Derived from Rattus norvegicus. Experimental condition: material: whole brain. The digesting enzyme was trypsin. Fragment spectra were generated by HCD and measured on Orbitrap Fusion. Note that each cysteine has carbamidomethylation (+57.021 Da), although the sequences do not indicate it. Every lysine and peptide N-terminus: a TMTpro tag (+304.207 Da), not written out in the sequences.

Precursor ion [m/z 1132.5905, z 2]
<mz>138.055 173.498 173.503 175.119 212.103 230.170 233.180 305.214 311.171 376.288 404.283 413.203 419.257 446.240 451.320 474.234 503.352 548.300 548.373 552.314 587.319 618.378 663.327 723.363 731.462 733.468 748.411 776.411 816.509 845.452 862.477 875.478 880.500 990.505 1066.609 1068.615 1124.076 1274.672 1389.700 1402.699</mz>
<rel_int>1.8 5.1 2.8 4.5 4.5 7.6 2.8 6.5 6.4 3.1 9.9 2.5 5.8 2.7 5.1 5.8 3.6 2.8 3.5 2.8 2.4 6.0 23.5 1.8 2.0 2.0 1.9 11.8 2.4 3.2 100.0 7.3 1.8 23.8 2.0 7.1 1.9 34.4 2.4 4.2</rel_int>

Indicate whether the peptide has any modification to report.
No reportable modification.

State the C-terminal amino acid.
Residue: arginine (R).

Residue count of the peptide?
Number of residues: 17.

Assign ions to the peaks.
175.119 [y1], 212.103 [internal PN], 305.214 [intact tag], 311.171 [internal PNV], 413.203 [internal DPSL], 419.257 [b1], 474.234 [internal PNVY], 548.300 [b2], 552.314 [y4], 587.319 [internal PNVYI], 663.327 [b3], 748.411 [a4], 776.411 [b4], 845.452 [y7-NH3], 862.477 [y7], 875.478 [b5], 990.505 [b6], 1124.076 [parent-NH3++], 1274.672 [y11], 1389.700 [y12], 1402.699 [b10]

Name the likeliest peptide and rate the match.
NEDLVDPSLDPNVYITR, probability 99%